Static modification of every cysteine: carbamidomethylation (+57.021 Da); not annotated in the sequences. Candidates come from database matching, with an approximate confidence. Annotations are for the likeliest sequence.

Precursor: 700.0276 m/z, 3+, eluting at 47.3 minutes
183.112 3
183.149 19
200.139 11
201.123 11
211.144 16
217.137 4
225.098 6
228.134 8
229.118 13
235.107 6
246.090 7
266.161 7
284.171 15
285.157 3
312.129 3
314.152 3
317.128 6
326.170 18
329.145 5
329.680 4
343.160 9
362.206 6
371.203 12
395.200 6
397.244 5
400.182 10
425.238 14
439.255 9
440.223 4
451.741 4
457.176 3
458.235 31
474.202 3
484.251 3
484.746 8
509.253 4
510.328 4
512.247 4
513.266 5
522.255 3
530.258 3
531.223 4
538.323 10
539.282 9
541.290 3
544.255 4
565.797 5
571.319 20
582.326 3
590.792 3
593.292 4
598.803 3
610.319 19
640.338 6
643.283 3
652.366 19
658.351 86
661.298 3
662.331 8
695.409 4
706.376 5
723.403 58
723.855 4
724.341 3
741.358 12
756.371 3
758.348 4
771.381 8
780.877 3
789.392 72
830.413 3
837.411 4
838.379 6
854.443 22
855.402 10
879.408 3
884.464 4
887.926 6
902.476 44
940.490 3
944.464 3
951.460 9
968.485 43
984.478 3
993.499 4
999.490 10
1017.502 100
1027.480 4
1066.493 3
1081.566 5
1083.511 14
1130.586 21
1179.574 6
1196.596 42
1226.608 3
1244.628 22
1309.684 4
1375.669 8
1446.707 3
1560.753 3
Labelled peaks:
* 183.112 = internal-SI-H2O
* 183.149 = a2
* 200.139 = internal-NI-CO
* 201.123 = internal-SI
* 211.144 = b2
* 225.098 = internal-SH
* 228.134 = internal-NI
* 229.118 = internal-ID
* 246.090 = internal-MN
* 266.161 = y2-H2O
* 284.171 = y2
* 285.157 = internal-VNA
* 312.129 = internal-SSH
* 317.128 = internal-NAM
* 326.170 = internal-PID
* 329.145 = internal-DVN
* 329.680 = y6(2+)
* 343.160 = internal-NID
* 371.203 = y3
* 395.200 = y7(2+)
* 400.182 = internal-DVNA
* 425.238 = internal-PIDV
* 439.255 = b4
* 440.223 = y4-H2O
* 451.741 = y8(2+)
* 458.235 = y4
* 474.202 = internal-MNID
* 509.253 = y9(2+)
* 510.328 = a5
* 538.323 = b5
* 539.282 = internal-PIDVN
* 565.797 = y10(2+)
* 571.319 = y5
* 610.319 = internal-PIDVNA
* 640.338 = y6-H2O
* 652.366 = b6
* 658.351 = y6
* 662.331 = y18(3+)
* 695.409 = a7
* 706.376 = b7-NH3
* 723.403 = b7
* 723.855 = y13(2+)
* 771.381 = y7-H2O
* 780.877 = y14(2+)
* 789.392 = y7
* 830.413 = y15(2+)
* 837.411 = b8-NH3
* 854.443 = b8
* 879.408 = y16-NH3(2+)
* 884.464 = y8-H2O
* 887.926 = y16(2+)
* 902.476 = y8
* 940.490 = a9
* 944.464 = y17(2+)
* 951.460 = b9-NH3
* 968.485 = b9
* 984.478 = y18-NH3(2+)
* 999.490 = y9-H2O
* 1017.502 = y9
* 1081.566 = b10
* 1130.586 = y10
* 1179.574 = b11-NH3
* 1196.596 = b11
* 1226.608 = y11-H2O
* 1244.628 = y11
* 1309.684 = b12
* 1375.669 = y12
* 1446.707 = y13
* 1560.753 = y14
Peptide candidates: {"IPIDVNAMNIDLMSISSHK": 0.95, "PIIDVNAMNIDLMSISSHK": 0.05}
PTMs: none
Backbone bonds with an ion: 17 of 18
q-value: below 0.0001
Species: Chaetomium thermophilum
Observed mass: 2097.061 Da
Order not shown by the fragments: H18-K19

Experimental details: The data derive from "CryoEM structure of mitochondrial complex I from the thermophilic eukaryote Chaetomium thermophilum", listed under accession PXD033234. This one is from Thermochaetoides thermophila. Conditions of this sample: material: purified mitochondrial complex I. Proteins were digested with trypsin. Fragment spectra were generated by HCD and measured on Orbitrap Fusion Lumos.